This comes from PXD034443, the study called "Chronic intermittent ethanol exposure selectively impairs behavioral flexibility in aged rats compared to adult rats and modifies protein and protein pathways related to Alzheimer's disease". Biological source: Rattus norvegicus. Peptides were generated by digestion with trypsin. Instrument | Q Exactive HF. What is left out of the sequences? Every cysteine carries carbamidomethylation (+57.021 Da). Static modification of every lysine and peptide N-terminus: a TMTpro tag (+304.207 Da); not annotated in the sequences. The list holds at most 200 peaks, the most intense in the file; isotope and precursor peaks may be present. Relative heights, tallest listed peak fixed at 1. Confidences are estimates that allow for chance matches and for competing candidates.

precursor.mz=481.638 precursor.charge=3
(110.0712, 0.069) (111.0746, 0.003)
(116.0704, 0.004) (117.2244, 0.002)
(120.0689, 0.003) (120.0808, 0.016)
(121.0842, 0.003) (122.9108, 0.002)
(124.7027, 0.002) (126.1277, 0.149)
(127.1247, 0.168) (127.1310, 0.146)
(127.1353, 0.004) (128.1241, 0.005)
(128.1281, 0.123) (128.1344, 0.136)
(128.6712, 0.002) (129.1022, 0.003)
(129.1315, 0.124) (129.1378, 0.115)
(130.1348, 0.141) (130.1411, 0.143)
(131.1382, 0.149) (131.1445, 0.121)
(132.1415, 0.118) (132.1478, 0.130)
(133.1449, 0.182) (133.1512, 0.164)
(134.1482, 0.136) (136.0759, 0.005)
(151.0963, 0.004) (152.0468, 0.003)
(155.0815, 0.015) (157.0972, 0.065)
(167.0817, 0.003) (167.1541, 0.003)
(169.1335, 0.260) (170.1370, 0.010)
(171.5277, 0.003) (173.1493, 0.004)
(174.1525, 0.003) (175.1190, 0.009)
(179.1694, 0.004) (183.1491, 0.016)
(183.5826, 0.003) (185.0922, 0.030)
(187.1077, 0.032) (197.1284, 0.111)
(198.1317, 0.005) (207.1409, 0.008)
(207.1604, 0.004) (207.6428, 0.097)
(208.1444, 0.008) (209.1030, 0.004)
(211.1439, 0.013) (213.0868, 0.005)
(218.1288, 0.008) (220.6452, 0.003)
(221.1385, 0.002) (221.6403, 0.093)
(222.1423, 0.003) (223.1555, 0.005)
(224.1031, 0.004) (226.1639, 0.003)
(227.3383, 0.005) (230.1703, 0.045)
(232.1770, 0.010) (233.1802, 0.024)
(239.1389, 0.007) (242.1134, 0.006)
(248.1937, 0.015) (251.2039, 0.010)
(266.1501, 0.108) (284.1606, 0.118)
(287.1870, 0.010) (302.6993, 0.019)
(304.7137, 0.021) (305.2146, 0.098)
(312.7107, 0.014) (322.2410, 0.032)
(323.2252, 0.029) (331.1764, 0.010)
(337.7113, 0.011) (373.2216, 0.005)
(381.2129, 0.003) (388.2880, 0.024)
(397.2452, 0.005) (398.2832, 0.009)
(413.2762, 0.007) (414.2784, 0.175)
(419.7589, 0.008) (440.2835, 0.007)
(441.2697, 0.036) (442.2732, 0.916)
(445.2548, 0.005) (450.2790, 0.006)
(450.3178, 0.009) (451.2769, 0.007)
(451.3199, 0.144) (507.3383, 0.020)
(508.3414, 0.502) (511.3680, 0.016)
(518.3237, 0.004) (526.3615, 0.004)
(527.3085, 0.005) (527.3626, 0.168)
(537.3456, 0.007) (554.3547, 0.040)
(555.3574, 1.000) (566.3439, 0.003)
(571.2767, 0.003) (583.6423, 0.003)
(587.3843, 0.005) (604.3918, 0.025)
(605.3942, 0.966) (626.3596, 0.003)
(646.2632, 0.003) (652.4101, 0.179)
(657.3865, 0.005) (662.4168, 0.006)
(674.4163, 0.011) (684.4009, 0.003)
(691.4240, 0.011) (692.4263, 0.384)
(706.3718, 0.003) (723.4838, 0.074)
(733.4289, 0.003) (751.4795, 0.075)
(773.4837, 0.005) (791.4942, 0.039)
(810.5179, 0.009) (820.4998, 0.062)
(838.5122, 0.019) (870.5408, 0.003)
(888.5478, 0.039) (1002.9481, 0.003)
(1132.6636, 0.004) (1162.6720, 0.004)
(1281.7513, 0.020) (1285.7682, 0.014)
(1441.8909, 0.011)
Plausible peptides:
- HLPVSPGK | 99%
Molecular formula: C54[13C]14H113N13[15N]4O16 | Monoisotopic mass: 1441.8902 Da | Intensity explained: 91% | Cleavages seen: 7 of 7 | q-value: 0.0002 | Measured neutral mass: 1441.892 Da
Interpreted peaks:
- b2, 555.36
- y3, 605.39
- b1, 442.27
- y2, 508.34
- y4, 692.43
- int. PV-CO, 169.13
- tag reporter, 133.14
- b3, 652.41
- a1, 414.28
- tag reporter, 127.12
- a2, 527.36
- tag reporter, 133.15
- tag reporter, 126.13
- tag reporter, 131.14
- tag reporter, 127.13
- y1, 451.32
- tag reporter, 130.14
- tag reporter, 130.13
- tag reporter, 128.13
- tag reporter, 134.15
- tag reporter, 132.15
- tag reporter, 129.13
- tag reporter, 128.13
- tag reporter, 131.14
- int. PVS, 284.16
- tag reporter, 132.14
- tag reporter, 129.14
- int. PV, 197.13
- int. PVS-H2O, 266.15
- cleaved tag, 305.21
- b1 2+, 221.64
- b4, 751.48
- a4, 723.48
- H immonium, 110.07
- int. SP-CO, 157.10
- b5-H2O, 820.50
- y5, 791.49
- y6, 888.55
- int. VS, 187.11
- int. SP, 185.09
- b5, 838.51
- int. LP-CO, 183.15
- int. PG, 155.08
- int. LP, 211.14
- y4-H2O, 674.42
- y4-H2O 2+, 337.71
- int. PV-CO iso1, 170.14
- a5, 810.52
- b5 2+, 419.76
- b2-H2O, 537.35
- int. SPG, 242.11
- int. PV iso1, 198.13
- y3-H2O, 587.38
- tag reporter, 128.12
- int. LPVS, 397.25
- y5-H2O, 773.48
- tag reporter, 127.14
- int. SPG-H2O, 224.10
- y6-H2O, 870.54
- y1 2+, 226.16
- int. PVSP, 381.21
- H immonium iso1, 111.07
- int. SP-H2O, 167.08
- b1 2+ iso1, 222.14